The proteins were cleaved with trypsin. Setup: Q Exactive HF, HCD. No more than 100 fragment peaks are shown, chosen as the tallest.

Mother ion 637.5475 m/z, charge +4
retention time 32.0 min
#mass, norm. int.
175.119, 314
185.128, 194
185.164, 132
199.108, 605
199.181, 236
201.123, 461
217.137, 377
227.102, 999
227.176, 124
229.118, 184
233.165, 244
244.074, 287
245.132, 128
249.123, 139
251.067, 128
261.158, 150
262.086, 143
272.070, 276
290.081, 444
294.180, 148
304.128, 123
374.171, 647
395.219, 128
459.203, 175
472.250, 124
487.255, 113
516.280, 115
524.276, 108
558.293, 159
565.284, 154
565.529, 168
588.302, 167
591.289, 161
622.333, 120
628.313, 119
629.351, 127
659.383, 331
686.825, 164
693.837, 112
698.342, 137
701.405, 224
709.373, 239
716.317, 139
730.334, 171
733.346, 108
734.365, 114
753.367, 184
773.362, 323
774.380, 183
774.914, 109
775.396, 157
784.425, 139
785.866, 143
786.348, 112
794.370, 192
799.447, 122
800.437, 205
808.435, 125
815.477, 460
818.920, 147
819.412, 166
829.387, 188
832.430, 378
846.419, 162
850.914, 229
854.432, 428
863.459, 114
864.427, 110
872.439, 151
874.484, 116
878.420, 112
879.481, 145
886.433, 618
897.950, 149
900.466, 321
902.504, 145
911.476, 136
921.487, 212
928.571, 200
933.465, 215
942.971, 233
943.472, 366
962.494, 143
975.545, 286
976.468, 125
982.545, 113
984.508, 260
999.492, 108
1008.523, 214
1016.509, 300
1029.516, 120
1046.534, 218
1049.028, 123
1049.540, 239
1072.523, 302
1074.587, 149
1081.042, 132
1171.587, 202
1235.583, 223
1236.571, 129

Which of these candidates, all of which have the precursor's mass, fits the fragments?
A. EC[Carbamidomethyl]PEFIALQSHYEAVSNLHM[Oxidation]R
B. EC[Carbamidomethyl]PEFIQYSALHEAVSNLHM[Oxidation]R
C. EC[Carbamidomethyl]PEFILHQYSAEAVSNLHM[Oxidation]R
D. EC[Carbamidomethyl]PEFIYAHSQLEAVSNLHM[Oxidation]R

Answer: A (EC[Carbamidomethyl]PEFIALQSHYEAVSNLHM[Oxidation]R). The counts of b and y ions that match are 18 for A, 13 for B, 13 for C and 13 for D.

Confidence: confident, 99%
Assignments:
- 175.119: y1
- 262.086: a2
- 272.070: b2-H2O
- 290.081: b2
- 374.171: internal PEF
- 472.250: y8²⁺
- 487.255: internal PEFI
- 558.293: internal PEFIA
- 565.284: y19⁴⁺
- 565.529: y19⁴⁺ M+1
- 591.289: y15³⁺
- 686.825: y11²⁺
- 698.342: y12-CH4SO²⁺
- 709.373: y6-CH4SO
- 730.334: y12²⁺
- 753.367: y19³⁺
- 773.362: y6
- 785.866: y13-NH3²⁺
- 794.370: y13²⁺
- 850.914: y14²⁺
- 854.432: y7-H2O
- 872.439: y7
- 879.481: y8-CH4SO
- 886.433: y15²⁺
- 942.971: y16²⁺
- 943.472: y8
- 984.508: y17-CH4SO²⁺
- 1008.523: y9-CH4SO
- 1016.509: y17²⁺
- 1049.028: y18-CH4SO²⁺
- 1072.523: y9
- 1081.042: y18²⁺
- 1171.587: y10-CH4SO
- 1235.583: y10